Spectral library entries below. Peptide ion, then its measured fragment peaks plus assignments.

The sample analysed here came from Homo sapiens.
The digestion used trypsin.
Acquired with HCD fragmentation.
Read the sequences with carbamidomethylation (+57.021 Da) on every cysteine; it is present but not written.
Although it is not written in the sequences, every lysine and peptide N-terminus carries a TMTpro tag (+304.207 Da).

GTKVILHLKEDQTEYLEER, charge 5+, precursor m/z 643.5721
110.071 85 imm(H)
136.075 12 imm(Y)
175.119 26 y1
251.150 6 int LH
304.161 32 y2
305.215 8 tag ion
388.289 12
433.203 10 y3
443.969 7
448.298 40 b3++
453.300 14 b7+++
461.306 6
476.574 14
476.826 7
483.835 7
497.331 7
497.832 62 b4++
508.837 8
509.085 8
537.343 10
537.591 27
537.842 16
540.378 6
546.286 17 y4
553.873 8
554.374 81 b5++
562.607 6
569.606 16
569.856 7
581.718 6
590.366 8
590.615 9
610.414 12
610.916 100 b6++
622.623 6
627.128 15
627.382 7
640.167 11 p-NH3^5
640.373 6 p-NH3^5 M+1
662.741 8
663.071 13
665.343 6 y13+++
667.893 9
677.382 6 int KED
679.445 13 b7++
709.349 35 y5
716.789 6
759.679 6
759.923 7
763.683 8
763.931 20
764.180 26
838.391 21 y6
872.440 28 y11++
928.981 34 y12++
939.436 21 y7
997.511 18 y13++
1049.489 6 y8-H2O
1050.474 13 y8-NH3
1054.051 7 y14++
1067.497 22 y8
1182.526 13 y9
1311.568 11 y10
1583.735 6
Match confidence: 0.99

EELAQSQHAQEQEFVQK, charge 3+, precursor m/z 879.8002
110.071 100 imm(H)
200.103 9 int AQ
209.103 9 int HA
227.746 5
230.172 5
232.177 6
233.181 13
241.082 4
258.108 6 int QE
305.215 14 tag ion
319.151 4
337.161 8 int QHA
369.140 5
374.215 15
388.291 6
434.258 14 b1
438.244 5
451.321 44 y1
472.755 6
561.367 6 y2-H2O
562.352 15 y2-NH3
563.300 28 b2
579.379 50 y2
591.809 5
592.323 10
600.321 24
605.312 7 b8-H2O++
614.318 39 b8++
648.388 6 a3
649.837 27 b9++
658.350 12
676.385 44 b3
678.448 31 y3
713.865 25 b10++
747.421 47 b4
774.413 5 y10++
778.386 21 b11++
786.900 8
825.517 31 y4
842.417 12 b12++
847.487 5 a5
874.125 5 p-NH3+++
875.481 39 b5
898.426 5 b13-NH3++
906.935 18 b13++
944.500 13 b6-H2O
954.557 21 y5
962.513 28 b6
979.540 13
980.474 6 b14++
1062.572 8 a7
1065.594 5 y6-NH3
1072.559 19 b7-H2O
1082.616 12 y6
1090.571 53 b7
1199.635 6 a8
1211.657 13 y7
1227.630 11 b8
1230.107 6
1238.618 8
1298.664 6 b9
1322.699 9 y8-NH3
1339.717 10 y8
1410.759 11 y9
Match confidence: 0.99

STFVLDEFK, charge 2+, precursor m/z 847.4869
110.071 9
120.081 12 imm(F)
136.076 7
146.092 9
156.076 6
167.081 7
185.092 6
198.076 14
227.751 8
230.171 45
232.178 10
233.181 24
239.114 9
240.098 7
257.125 9
305.215 48 tag ion
364.253 12 a1
388.289 15
392.247 44 b1
451.321 68 y1
465.301 11 a2
475.283 8 b2-H2O
493.295 43 b2
508.342 28
582.319 6
596.340 5
598.389 51 y2
607.407 13
612.368 34 a3
622.343 10
640.363 97 b3
663.325 6
709.424 17 y3-H2O
711.436 26 a4
727.431 66 y3
734.364 6
739.431 100 b4
754.477 18
824.524 5 a5
838.481 6 p-H2O++
842.459 51 y4
852.517 42 b5
867.563 8
955.541 41 y5
967.542 89 b6
1054.611 17 y6
1068.590 9 a7
1096.583 46 b7
1201.677 9 y7
1215.652 6 a8
1243.650 13 b8
1261.667 8
1302.731 11 y8
1389.753 11
1464.798 8
1515.821 9
1518.833 5
1521.832 6
1531.850 9
1532.830 32
1533.829 43
1536.837 27
1537.843 30
1538.845 41
Match confidence: 0.99

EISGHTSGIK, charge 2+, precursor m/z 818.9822
110.071 14 imm(H)
227.752 10
230.172 43
232.178 11
233.182 16
305.215 24 tag ion
388.287 13
406.264 20 a1
419.260 7
434.259 100 b1
451.322 83 y1
496.252 6
519.348 11 a2
533.303 8
547.343 46 b2
563.348 22
564.407 15 y2
565.362 10
621.427 41 y3
634.374 34 b3
640.306 8
690.378 7
691.396 37 b4
708.459 59 y4
759.395 8
791.494 6 y5-H2O
800.458 37 a5
801.415 23
809.507 57 y5
809.976 21 p-H2O++
810.496 25
828.455 57 b5
885.475 14
901.511 11 a6
911.492 9 b6-H2O
929.500 30 b6
946.564 31 y6
998.527 13 b7-H2O
1003.588 22 y7
1016.533 18 b7
1029.526 6
1030.520 7
1055.549 9 b8-H2O
1072.603 7 y8-H2O
1073.556 32 b8
1090.618 35 y8
1158.645 20 a9
1185.677 6
1186.637 34 b9
1203.698 21 y9
1332.752 11
1404.779 8
1407.789 13
1457.815 15
1458.804 20
1461.819 12
1462.808 19
1463.820 20
1474.831 29
1475.824 76
1476.820 93
1479.828 67
1480.830 81
1481.833 87
Match confidence: 0.99